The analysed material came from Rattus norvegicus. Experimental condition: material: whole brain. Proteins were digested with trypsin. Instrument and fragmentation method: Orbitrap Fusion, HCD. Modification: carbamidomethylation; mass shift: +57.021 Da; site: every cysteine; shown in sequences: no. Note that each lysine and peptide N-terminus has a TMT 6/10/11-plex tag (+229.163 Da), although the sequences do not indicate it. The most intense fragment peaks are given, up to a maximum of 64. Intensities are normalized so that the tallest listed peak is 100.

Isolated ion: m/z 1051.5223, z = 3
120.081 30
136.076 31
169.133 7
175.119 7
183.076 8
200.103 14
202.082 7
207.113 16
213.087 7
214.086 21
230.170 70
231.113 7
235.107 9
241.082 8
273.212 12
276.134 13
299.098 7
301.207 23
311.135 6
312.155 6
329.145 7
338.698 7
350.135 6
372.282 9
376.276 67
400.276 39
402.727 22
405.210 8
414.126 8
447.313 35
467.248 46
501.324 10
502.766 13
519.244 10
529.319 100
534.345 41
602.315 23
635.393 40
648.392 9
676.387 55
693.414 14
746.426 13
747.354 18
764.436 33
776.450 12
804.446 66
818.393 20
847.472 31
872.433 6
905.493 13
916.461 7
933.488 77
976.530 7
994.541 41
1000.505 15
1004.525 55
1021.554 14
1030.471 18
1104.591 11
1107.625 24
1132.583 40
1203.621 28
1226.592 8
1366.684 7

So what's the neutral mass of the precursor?
3151.545 Da, calculated as (m/z − 1.00728) × 3.

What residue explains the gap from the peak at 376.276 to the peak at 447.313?
Observed difference: 71.037. Matching residue: alanine (A). Residue mass: 71.037.

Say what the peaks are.
mz,ion
376.28,y(1) +K
447.31,y(2) +A
534.35,y(3) +S
635.39,y(4) +T
764.44,y(5) +E
301.21,b(1) +A
400.28,b(2) +V
529.32,b(3) +E
676.39,b(4) +F
804.45,b(5) +Q
933.49,b(6) +E
1004.53,b(7) +A
1132.58,b(8) +Q
1203.62,b(9) +A
1366.68,b(10) +Y
746.43,y(5)-18
847.47,y(6)-64
994.54,y(7)-64
1107.63,y(8)-64
916.46,b(6)-17
273.21,a(1)
372.28,a(2)
501.32,a(3)
648.39,a(4)
776.45,a(5)
905.49,a(6)
976.53,a(7)
1104.59,a(8)
200.10,AQ internal
202.08,NS internal
207.11,AY-28 internal
235.11,AY internal
276.13,FQ internal
311.14,QEA-18 internal
329.15,QEA internal
350.14,YAD internal
120.08,immonium F
136.08,immonium Y
230.17,cleaved tag

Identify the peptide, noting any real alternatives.
AVEFQEAQAYADDNSLLFM[Oxidation]ETSAK
Posterior probability: 99%

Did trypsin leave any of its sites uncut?
Zero.

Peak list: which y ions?
y1, y2, y3, y4 and y5.

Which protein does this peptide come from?
small monomeric GTPase (Rab5c, F7ERX6), residues 143 to 166 (shared; other genes: 1).

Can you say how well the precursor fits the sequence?
From the calculated m/z, 1051.5215, an error of +0.8 ppm follows.